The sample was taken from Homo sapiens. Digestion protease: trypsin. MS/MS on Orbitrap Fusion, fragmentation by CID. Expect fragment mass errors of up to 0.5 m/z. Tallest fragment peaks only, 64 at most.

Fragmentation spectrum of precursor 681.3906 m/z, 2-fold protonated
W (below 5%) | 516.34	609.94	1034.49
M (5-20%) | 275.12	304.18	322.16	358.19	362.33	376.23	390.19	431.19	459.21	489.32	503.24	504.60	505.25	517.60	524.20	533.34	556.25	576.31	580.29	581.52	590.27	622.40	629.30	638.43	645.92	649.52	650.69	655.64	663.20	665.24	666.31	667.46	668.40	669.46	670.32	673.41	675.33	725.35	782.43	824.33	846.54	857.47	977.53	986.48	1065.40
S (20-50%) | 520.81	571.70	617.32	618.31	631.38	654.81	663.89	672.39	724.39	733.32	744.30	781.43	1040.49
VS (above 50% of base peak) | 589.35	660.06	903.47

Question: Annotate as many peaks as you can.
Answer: 376.23 (y1); 505.25 (y2); 618.31 (y3); 733.32 (y4); 846.54 (y5); 903.47 (y6); 1040.49 (y7); 520.81 (y7 2+); 589.35 (y8 2+); 645.92 (y9 2+); 322.16 (b3); 459.21 (b4); 516.34 (b5); 629.30 (b6); 744.30 (b7); 857.47 (b8); 986.48 (b9); 358.19 (y1-H2O); 580.29 (y8-H2O 2+); 304.18 (b3-H2O); 431.19 (a4); 672.39 (prec-H2O 2+)

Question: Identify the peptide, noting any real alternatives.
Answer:
  ALHHGIDLEK[+229.1629] 0.99

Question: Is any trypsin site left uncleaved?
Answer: Zero.

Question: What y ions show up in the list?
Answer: y1, y2, y3, y4, y5, y6, y7, y8 and y9.

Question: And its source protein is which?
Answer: Aspartate--tRNA ligase, cytoplasmic (DARS1, P14868), residues 442 to 451.